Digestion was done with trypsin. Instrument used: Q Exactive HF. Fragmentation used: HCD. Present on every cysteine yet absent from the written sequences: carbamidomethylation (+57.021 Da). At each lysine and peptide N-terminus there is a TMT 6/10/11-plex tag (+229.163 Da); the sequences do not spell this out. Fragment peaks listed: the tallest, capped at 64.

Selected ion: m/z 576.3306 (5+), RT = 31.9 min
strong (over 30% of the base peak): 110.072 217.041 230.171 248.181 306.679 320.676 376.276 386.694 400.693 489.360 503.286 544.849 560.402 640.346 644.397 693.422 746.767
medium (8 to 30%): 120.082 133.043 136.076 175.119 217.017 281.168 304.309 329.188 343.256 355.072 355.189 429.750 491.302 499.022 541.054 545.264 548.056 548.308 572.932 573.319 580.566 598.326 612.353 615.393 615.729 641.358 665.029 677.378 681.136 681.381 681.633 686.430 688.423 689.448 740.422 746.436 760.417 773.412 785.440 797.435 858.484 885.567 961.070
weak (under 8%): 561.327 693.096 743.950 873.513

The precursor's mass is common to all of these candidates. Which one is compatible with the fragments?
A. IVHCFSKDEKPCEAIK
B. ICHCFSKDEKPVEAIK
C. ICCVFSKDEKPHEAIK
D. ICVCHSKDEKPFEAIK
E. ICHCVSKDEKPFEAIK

Best fit: B

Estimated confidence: secure
Explained peaks: 110.072 [imm. H]; 120.082 [imm. F]; 133.043 [imm. C(cam)]; 230.171 [intact tag]; 320.676 [b3 2+]; 343.256 [b1]; 376.276 [y1]; 400.693 [b4 2+]; 489.360 [y2]; 503.286 [b2]; 560.402 [y3]; 572.932 [prec-NH3 5+]; 612.353 [a3]; 615.393 [y10 3+]; 615.729 [y10 3+ 13C]; 640.346 [b3]; 644.397 [y11 3+]; 665.029 [b10 3+]; 686.430 [y8 2+]; 689.448 [y4]; 693.422 [y12 3+]; 743.950 [y9 2+]; 746.767 [y13 3+]; 773.412 [b13 3+]; 885.567 [y6]